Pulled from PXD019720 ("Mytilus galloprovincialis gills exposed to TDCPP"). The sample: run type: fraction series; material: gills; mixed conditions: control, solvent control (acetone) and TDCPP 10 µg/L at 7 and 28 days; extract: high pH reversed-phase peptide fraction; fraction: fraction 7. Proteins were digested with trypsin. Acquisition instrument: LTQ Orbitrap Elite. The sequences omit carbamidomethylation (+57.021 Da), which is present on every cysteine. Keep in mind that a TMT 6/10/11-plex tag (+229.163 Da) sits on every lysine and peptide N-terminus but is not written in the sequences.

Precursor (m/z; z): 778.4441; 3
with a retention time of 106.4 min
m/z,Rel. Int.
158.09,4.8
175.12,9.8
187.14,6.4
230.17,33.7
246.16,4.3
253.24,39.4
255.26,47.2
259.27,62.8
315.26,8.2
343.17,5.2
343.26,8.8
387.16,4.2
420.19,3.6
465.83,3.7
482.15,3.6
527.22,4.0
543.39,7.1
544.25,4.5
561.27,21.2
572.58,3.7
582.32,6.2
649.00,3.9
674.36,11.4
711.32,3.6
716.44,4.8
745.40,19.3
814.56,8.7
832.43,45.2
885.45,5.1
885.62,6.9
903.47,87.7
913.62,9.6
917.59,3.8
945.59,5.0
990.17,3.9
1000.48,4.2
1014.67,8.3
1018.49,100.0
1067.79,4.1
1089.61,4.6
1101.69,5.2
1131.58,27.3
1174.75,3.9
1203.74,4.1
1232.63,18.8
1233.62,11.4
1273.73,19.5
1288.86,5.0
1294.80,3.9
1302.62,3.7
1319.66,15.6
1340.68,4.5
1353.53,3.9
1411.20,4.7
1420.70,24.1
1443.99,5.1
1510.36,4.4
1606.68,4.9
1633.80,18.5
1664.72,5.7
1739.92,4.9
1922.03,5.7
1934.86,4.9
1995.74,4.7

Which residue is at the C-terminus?
R, that is, arginine.

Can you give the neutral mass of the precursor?
The expression (m/z − 1.00728) × 3 evaluates to 2332.310 Da.

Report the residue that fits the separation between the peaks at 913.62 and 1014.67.
The peaks are 101.05 apart, matching threonine (T) with residue mass 101.05.

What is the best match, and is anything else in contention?
IKGGVTSTIDASAISNNAR
Confidence in the match: 0.99
Lower-ranked matches: n/a

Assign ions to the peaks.
y10 at 1018.49, y9 at 903.47, y8 at 832.43, whole tag at 230.17, y11 at 1131.58, y14 at 1420.70, y5 at 561.27, y7 at 745.40, y12 at 1232.63, y17 at 1633.80, y13 at 1319.66, y6 at 674.36, y1 at 175.12, b5 at 913.62, b1 at 343.26, b4 at 814.56, b6 at 1014.67, a1 at 315.26, y3-NH3 at 343.17, b7 at 1101.69, y9-H2O at 885.45, y1-NH3 at 158.09, y5-NH3 at 544.25, y2 at 246.16, internal SNNA at 387.16, y10-H2O at 1000.48, y13-NH3 at 1302.62

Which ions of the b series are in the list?
b1, b4, b5, b6 and b7.

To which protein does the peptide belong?
Hemicentin (MGAL_10B052986, A0A8B6GHQ6), residues 1513 to 1531.

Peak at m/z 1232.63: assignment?
What appears at m/z 1232.63 is y12, namely the last 12 residues (TIDASAISNNAR), charge 1+.

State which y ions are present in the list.
y1, y2, y5, y6, y7, y8, y9, y10, y11, y12, y13, y14 and y17.